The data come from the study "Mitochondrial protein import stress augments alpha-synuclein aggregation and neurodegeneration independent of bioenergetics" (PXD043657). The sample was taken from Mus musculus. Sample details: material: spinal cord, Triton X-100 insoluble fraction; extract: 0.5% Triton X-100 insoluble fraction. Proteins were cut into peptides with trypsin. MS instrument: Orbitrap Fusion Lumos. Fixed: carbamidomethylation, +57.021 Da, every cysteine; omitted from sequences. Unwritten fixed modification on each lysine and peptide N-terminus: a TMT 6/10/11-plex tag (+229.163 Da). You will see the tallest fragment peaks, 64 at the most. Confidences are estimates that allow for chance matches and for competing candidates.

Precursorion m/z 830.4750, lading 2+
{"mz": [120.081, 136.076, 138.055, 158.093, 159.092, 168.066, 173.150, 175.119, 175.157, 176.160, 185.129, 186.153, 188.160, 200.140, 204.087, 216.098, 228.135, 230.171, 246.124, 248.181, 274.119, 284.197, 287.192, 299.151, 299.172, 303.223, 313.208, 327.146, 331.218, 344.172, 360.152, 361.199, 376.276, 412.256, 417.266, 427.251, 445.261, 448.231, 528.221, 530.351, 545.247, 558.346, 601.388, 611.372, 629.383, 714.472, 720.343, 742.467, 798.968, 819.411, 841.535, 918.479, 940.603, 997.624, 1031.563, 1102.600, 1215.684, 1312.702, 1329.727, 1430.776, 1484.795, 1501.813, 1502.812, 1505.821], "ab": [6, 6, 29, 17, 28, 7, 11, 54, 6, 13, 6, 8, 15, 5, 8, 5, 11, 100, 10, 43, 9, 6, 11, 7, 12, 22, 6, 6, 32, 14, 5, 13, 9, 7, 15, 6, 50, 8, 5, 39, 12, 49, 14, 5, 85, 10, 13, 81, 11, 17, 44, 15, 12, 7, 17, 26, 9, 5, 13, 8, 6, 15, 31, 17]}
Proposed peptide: TNLALVVGTNSWR (99%)
PTMs: only the fixed ones | Chemical formula: C71[13C]4H123N20[15N]O21 | Calculated monoisotopic mass: 1658.9307 Da | Mass error: +2.9 ppm | Matched intensity: 76% | Observed mass: 1658.935 Da
Ions assigned:
158.093: y1-NH3
159.092: imm W
175.119: y1
185.129: int LA
200.140: int NL-CO
216.098: int TN
228.135: int NL
230.171: intact tag
246.124: int SW-CO
274.119: int SW
284.197: int ALV
299.172: int NLA
303.223: a1
331.218: b1
344.172: y2-NH3
360.152: int GTNS
361.199: y2
412.256: int NLAL
417.266: a2
427.251: b2-H2O
445.261: b2
448.231: y3
530.351: a3
545.247: y4-NH3
558.346: b3
601.388: a4
611.372: b4-H2O
629.383: b4
714.472: a5
720.343: y6
742.467: b5
819.411: y7
841.535: b6
918.479: y8
940.603: b7
997.624: b8
1031.563: y9
1102.600: y10
1215.684: y11
1312.702: y12-NH3
1329.727: y12